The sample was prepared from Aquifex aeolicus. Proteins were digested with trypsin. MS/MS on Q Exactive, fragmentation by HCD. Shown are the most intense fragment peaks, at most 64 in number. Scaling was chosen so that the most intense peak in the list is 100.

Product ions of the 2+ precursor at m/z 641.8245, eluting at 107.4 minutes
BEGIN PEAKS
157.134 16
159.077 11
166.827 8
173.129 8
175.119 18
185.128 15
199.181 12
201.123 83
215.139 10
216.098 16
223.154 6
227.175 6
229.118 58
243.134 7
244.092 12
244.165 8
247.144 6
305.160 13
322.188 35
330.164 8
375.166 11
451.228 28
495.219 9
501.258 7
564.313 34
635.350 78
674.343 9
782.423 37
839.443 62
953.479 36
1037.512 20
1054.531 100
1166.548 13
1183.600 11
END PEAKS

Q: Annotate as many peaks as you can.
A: [(1054.531, "y9+"), (201.123, "a2+"), (635.350, "y5+"), (839.443, "y7+"), (229.118, "b2+"), (782.423, "y6+"), (953.479, "y8+"), (322.188, "y2+"), (564.313, "y4+"), (451.228, "y3+"), (1037.512, "y9-NH3+"), (175.119, "y1+"), (216.098, "TN internal"), (157.134, "AI-CO internal"), (185.128, "AI internal"), (305.160, "y2-NH3+"), (1166.548, "y10-NH3+"), (215.139, "IE-CO internal"), (330.164, "b3+"), (243.134, "IE internal")]

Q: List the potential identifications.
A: VETNGFAIEFR
Conf.: high

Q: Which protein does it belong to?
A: Biotin carboxylase (accC1, O67580), residues 325 to 335.